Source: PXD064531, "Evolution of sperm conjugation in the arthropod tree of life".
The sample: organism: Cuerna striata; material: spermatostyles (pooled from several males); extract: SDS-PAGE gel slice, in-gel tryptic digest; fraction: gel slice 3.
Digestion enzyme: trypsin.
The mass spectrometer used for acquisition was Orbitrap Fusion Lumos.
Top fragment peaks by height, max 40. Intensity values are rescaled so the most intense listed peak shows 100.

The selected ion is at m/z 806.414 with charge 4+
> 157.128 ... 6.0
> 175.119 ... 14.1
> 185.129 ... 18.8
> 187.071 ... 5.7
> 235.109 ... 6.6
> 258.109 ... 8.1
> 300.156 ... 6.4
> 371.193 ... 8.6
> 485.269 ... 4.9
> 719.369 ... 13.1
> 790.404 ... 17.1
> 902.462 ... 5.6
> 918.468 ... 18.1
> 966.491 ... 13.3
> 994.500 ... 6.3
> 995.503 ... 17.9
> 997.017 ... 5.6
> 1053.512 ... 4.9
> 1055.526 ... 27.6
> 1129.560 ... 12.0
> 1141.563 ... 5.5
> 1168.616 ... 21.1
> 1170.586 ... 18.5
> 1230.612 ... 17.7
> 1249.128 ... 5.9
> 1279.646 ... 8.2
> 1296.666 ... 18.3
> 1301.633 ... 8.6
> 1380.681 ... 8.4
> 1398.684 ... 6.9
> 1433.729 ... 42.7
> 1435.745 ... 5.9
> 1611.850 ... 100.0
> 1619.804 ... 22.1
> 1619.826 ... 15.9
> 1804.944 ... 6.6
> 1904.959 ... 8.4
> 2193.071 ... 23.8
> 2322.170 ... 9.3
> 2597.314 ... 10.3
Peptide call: unknown
Precursor neutral mass: 3221.627 Da